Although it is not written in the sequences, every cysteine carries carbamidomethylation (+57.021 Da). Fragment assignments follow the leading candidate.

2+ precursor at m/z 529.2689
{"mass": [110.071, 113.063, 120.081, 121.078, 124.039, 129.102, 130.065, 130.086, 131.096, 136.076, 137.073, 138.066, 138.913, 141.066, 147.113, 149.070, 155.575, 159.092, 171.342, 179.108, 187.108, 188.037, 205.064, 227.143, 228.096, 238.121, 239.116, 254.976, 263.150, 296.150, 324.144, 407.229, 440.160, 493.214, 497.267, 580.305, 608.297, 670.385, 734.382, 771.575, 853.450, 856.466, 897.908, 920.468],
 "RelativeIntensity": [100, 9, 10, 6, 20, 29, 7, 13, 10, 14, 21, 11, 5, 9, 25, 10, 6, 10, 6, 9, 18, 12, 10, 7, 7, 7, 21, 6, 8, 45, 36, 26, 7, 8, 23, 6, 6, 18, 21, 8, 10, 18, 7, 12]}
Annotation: 147.11 is y_1 +K, 734.38 is y_8, 920.47 is y_9 +W, 324.14 is b_2 +HW, 608.30 is b_6, 129.10 is y_1-H2O, 130.09 is y_1-NH3, 670.39 is y_8-CH4SO, 856.47 is y_9-CH4SO, 296.15 is a_2, 497.27 is precursor-CH4SO^2+, 110.07 is imm. H, 159.09 is imm. W
Plausible peptides:
- HWGGGIM(ox)GVK (strong, 90%)
Mods: oxidation on M7 | Theoretical neutral mass: 1056.5175 Da | Precursor mass error: +5.4 ppm | Matched intensity: 53% | Bonds covered: 4 of 9 | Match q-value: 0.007 | Residues whose order the peaks leave open: G3-I6, M7-V9

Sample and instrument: The sample material stems from Physcomitrium patens. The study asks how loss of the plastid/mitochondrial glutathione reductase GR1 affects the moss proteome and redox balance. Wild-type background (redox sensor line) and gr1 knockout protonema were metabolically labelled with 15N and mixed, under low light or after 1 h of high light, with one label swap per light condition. Protease used: trypsin. Instrument: Q Exactive (fragmentation by HCD).